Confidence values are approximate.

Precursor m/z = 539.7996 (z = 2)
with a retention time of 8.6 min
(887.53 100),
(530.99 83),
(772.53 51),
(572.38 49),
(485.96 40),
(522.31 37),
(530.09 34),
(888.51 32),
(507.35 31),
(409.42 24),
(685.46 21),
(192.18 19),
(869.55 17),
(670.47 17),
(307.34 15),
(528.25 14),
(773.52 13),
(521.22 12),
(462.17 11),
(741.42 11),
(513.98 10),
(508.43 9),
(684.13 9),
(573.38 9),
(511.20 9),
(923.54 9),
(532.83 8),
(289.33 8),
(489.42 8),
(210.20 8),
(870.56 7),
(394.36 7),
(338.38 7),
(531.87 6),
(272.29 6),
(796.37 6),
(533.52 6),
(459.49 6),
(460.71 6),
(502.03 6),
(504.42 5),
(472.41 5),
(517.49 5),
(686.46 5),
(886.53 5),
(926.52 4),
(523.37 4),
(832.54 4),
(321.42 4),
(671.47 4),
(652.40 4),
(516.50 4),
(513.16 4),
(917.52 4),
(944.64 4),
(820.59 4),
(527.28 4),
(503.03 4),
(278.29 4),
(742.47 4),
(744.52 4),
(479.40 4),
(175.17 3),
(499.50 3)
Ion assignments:
y2 +GK(+6): 210.20
y3 +Q: 338.38
y4 +A: 409.42
y5 +Y: 572.38
y6 +L: 685.46
y7 +S: 772.53
y8 +D: 887.53
b2 +GK(+6): 192.18
b3 +D: 307.34
b4 +S: 394.36
b5 +L: 507.35
b6 +Y: 670.47
b7 +A: 741.42
b8 +Q: 869.55
b9 +G: 926.52
b2-17: 175.17
b3-18: 289.33
b5-18: 489.42
b6-18: 652.40
a5: 479.40
parent-18^2: 530.99
b5 isotope: 508.43
y5 isotope: 573.38
b6 isotope: 671.47
y6 isotope: 686.46
b7 isotope: 742.47
y7 isotope: 773.52
y8 isotope: 888.51
Peptide call: GK(+6)DSLYAQGK(+6)
Match confidence: 0.99
Modified residues: a heavy SILAC label on K2 and a heavy SILAC label on K10
Chemical formula: C34[13C]12H75N13O16
Theoretical neutral mass: 1077.5857 Da
Share of listed intensity explained: 64%
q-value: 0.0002
Protein match: Large ribosomal subunit protein eL42 (RPL36A, P83881)
Residues: 29-38
Precursor neutral mass: 1077.585 Da
Order not fixed by the main ion series: G1-K2

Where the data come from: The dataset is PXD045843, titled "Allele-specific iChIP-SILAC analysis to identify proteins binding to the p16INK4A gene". The sample derives from Homo sapiens. Sample conditions: strain: HCT116; material: cells; treatment: anti-FLAG immunoprecipitation (iChIP of p16INK4A locus). Protein cleavage by trypsin. Spectra from LTQ Orbitrap Velos, fragmentation method CID. Low-resolution MS/MS; allow 0.5 m/z on fragment masses.